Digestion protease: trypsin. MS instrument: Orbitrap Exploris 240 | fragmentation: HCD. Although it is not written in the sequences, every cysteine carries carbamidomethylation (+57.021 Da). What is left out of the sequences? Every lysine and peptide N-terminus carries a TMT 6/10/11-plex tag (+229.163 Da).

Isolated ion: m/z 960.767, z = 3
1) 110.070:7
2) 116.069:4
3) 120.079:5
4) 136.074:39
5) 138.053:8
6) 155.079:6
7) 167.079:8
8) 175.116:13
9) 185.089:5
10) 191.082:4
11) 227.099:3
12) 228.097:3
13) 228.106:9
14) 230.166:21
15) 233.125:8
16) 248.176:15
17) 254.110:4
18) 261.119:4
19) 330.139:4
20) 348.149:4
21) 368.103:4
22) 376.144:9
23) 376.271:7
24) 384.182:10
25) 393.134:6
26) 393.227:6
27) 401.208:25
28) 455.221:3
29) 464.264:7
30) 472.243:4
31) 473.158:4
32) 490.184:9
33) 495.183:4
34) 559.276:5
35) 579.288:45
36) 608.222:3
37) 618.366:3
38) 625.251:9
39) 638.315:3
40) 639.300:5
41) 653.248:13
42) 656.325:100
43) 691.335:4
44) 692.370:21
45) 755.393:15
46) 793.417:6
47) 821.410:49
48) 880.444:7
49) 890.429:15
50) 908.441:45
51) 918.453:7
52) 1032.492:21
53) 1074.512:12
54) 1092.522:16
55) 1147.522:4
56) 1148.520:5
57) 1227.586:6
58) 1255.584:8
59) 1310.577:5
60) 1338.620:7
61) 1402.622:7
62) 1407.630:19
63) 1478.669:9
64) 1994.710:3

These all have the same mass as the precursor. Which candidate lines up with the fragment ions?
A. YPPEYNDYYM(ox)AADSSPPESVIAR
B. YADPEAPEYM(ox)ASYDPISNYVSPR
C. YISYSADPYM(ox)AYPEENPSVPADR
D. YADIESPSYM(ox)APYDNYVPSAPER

Select D (YADIESPSYM(ox)APYDNYVPSAPER). Tally of matched b and y ions: 4 for A, 4 for B, 2 for C and 21 for D.

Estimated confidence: 99%
Identified fragments:
* 175.116 = y1
* 401.208 = y3
* 472.243 = y4
* 559.276 = y5
* 656.325 = y6
* 755.393 = y7
* 918.453 = y8
* 1032.492 = y9
* 1147.522 = y10
* 1310.577 = y11
* 1407.630 = y12
* 1478.669 = y13
* 393.227 = b1
* 464.264 = b2
* 579.288 = b3
* 692.370 = b4
* 821.410 = b5
* 908.441 = b6
* 1092.522 = b8
* 1255.584 = b9
* 1402.622 = b10
* 384.182 = y3-NH3
* 455.221 = y4-NH3
* 638.315 = y6-H2O
* 639.300 = y6-NH3
* 890.429 = b6-H2O
* 1074.512 = b8-H2O
* 1338.620 = b10-CH4SO
* 793.417 = a5
* 880.444 = a6
* 1227.586 = a9
* 167.079 = int(SP-H2O)
* 185.089 = int(SP)
* 227.099 = int(PE)
* 233.125 = int(PY-CO)
* 261.119 = int(PY)
* 330.139 = int(PSY-H2O)
* 348.149 = int(PSY)
* 376.144 = int(PYD)
* 393.134 = int(YDN)
* 490.184 = int(PYDN)
* 495.183 = int(PSYM(ox))
* 653.248 = int(PYDNY)
* 136.074 = Imm-Y
* 230.166 = cleaved tag
* 1148.520 = y10 iso1